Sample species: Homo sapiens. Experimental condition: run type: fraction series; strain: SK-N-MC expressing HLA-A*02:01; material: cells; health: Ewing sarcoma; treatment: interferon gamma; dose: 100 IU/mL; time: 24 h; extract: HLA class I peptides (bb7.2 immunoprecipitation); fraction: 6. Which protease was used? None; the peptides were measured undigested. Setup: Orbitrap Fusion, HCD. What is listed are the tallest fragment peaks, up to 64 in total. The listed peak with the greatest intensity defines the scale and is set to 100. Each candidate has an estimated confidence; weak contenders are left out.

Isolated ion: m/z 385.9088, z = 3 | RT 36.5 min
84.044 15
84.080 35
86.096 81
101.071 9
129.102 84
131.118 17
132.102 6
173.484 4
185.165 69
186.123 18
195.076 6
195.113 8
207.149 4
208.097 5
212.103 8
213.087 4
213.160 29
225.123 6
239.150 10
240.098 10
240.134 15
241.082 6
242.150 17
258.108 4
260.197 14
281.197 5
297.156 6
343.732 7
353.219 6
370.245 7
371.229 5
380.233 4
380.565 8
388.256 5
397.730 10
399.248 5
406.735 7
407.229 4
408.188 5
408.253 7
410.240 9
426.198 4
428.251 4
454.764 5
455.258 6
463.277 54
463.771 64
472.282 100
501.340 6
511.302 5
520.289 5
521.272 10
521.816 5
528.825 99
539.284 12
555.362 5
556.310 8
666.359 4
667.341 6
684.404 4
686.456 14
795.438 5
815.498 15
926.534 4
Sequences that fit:
1. VLQEGKLQKL, 99%
Modifications: none; Molecular formula: C52H94N14O15; Explained intensity: 69%; Cleavages seen: 8 of 9; Protein match: Antigen peptide transporter 2 (TAP2, Q03519); Location: 674-683; Neutral mass: 1154.705 Da; Order not shown by the fragments: G5-K6
Identified fragments: {"imm E-18": 84.044, "imm K-17": 84.080, "imm L/I": 86.096, "imm Q": 101.071, "y1": 132.102, "a2": 185.165, "internal GK": 186.123, "b2": 213.160, "internal QE-18": 240.098, "internal LQ": 242.150, "internal QE": 258.108, "y2": 260.197, "y6^2": 343.732, "y3-18": 370.245, "y3-17": 371.229, "precursor-17^3": 380.233, "y3": 388.256, "y7-18^2": 399.248, "y7^2": 408.253, "internal EGKL": 428.251, "y8-18^2": 463.277, "y8-17^2": 463.771, "y8^2": 472.282, "y4": 501.340, "y9^2": 528.825, "y6": 686.456, "y7": 815.498, "y8-17": 926.534}